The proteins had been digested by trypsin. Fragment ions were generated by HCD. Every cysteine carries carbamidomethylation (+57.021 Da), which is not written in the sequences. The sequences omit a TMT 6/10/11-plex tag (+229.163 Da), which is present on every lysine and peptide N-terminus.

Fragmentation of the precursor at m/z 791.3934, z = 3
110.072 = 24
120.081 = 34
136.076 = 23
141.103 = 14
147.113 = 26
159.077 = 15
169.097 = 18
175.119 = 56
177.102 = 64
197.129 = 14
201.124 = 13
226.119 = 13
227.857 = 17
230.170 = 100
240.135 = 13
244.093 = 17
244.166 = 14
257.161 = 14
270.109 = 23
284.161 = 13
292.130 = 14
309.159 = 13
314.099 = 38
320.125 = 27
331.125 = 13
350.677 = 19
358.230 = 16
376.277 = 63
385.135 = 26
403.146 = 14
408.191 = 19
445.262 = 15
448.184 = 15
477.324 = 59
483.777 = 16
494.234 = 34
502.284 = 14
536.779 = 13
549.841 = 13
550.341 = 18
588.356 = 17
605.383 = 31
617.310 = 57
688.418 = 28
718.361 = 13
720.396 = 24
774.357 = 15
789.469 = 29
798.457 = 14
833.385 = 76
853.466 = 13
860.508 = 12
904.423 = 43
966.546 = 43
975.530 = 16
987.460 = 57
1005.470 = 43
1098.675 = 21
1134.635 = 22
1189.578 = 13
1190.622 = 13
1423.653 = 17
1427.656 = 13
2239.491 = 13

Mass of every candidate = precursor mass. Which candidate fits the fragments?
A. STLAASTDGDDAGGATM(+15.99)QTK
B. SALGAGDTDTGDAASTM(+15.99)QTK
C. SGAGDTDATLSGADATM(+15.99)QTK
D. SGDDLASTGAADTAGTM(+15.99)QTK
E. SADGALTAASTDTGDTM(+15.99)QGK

Which one? C, SGAGDTDATLSGADATM(+15.99)QTK. Series b and y, matched ions: 4 for A, 4 for B, 11 for C, 4 for D and 1 for E.

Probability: 99%
Identified fragments: 230.170 [whole tag] | 833.385 [b7+] | 376.277 [y1+] | 477.324 [y2+] | 987.460 [b9-H2O+] | 617.310 [b5+] | 904.423 [b8+] | 1005.470 [b9+] | 605.383 [y3+] | 789.469 [y5-CH4SO+] | 688.418 [y4-CH4SO+] | 244.093 [int(AGD)] | 588.356 [y3-NH3+] | 975.530 [y7-CH4SO+] | 448.184 [int(ATM(+15.99)Q)] | 445.262 [b3+] | 502.284 [b4+] | 403.146 [int(DTDA)] | 1190.622 [y10-CH4SO+] | 331.125 [int(SGAD)] | 718.361 [b6+] | 853.466 [y5+] | 860.508 [y6-CH4SO+]